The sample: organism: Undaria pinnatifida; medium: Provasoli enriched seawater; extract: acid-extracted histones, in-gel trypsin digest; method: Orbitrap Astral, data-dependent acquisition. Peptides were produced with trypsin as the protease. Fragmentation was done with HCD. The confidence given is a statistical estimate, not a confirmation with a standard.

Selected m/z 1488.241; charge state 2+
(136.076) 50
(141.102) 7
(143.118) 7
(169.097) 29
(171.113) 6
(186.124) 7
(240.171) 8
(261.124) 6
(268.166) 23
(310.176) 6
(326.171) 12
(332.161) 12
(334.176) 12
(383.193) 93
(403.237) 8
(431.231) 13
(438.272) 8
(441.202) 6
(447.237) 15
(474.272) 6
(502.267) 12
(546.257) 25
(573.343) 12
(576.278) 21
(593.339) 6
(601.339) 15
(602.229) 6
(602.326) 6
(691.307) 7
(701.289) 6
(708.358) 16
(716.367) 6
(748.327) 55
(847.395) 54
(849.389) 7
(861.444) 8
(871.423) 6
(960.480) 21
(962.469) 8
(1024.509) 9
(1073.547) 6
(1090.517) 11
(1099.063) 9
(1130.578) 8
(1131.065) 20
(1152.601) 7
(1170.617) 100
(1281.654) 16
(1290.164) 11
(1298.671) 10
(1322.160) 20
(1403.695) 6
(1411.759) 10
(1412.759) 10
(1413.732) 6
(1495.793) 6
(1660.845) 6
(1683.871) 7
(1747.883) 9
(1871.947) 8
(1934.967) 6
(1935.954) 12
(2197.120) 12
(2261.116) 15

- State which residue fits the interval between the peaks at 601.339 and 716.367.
  Measured gap 115.028 versus residue mass 115.027: a match to aspartate (D).

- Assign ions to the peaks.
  {"immonium Y": 136.076, "internal-PA-CO": 141.102, "a2+": 143.118, "internal-PA": 169.097, "b2+": 171.113, "internal-YP": 261.124, "internal-PAV": 268.166, "y2+": 310.176, "internal-DPL": 326.171, "internal-YPA": 332.161, "b3+": 334.176, "internal-PAVD": 383.193, "a4+": 403.237, "b4+": 431.231, "internal-DPLD": 441.202, "y3+": 447.237, "a5+": 474.272, "b5+": 502.267, "a6+": 573.343, "y4+": 576.278, "b6+": 601.339, "y5+": 691.307, "b7+": 716.367, "y6+": 748.327, "y7+": 847.395, "y8+": 960.480, "y10-H2O+": 1152.601, "y10+": 1170.617, "y11-NH3+": 1281.654, "y11+": 1298.671, "y12+": 1411.759, "y12+ iso1": 1412.759, "y17+": 1934.967, "y17+ iso1": 1935.954}

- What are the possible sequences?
  GIYPAVDPLDSTSTM(+15.99)LQPLIVGDEHYK (prob. 99%)

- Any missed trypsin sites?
  It has none.

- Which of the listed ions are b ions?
  b2, b3, b4, b5, b6 and b7.

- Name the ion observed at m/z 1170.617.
  mz=1170.617; ion=y10+; description=the last 10 residues (PLIVGDEHYK), charge 1+

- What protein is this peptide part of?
  ATP synthase subunit beta, chloroplastic (atpB, A0A0R6M916, Undaria pinnatifida), residues 349 to 375; it is shared, with other genes numbering 1.